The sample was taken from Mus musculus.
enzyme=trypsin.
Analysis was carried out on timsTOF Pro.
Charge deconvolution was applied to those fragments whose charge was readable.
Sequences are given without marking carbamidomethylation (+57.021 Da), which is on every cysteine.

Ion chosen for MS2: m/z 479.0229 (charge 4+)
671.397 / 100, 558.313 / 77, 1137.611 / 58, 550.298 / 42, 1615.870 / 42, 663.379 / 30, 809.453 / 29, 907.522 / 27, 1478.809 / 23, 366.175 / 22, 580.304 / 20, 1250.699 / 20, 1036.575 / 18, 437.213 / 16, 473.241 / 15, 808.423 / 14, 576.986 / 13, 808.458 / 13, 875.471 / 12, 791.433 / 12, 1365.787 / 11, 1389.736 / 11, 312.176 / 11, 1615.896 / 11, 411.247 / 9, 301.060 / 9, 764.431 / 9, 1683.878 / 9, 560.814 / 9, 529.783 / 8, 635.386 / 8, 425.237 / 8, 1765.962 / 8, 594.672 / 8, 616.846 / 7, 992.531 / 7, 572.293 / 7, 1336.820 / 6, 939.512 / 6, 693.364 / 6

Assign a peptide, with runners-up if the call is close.
LALHDILTEVHLFVHR (0.99)

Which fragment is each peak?
312.176 → y2
366.175 → int(LHD)
411.247 → y3
437.213 → int(ALHD)
550.298 → b5
558.313 → y4
576.986 → y14^3
616.846 → y10-H2O^2
635.386 → a6
663.379 → b6
671.397 → y5
791.433 → y6-NH3
808.423 → y13^2
808.458 → y6
907.522 → y7
1036.575 → y8
1137.611 → y9
1250.699 → y10
1478.809 → y12
1615.870 → y13

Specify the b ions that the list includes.
b5 and b6.

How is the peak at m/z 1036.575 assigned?
m/z 1036.575 corresponds to y8, i.e. the last 8 residues (EVHLFVHR), charge 1+.

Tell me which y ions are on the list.
y2, y3, y4, y5, y6, y7, y8, y9, y10, y12, y13 and y14.

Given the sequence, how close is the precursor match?
The calculated m/z equals 479.0244; accordingly, the error equals -3.0 ppm.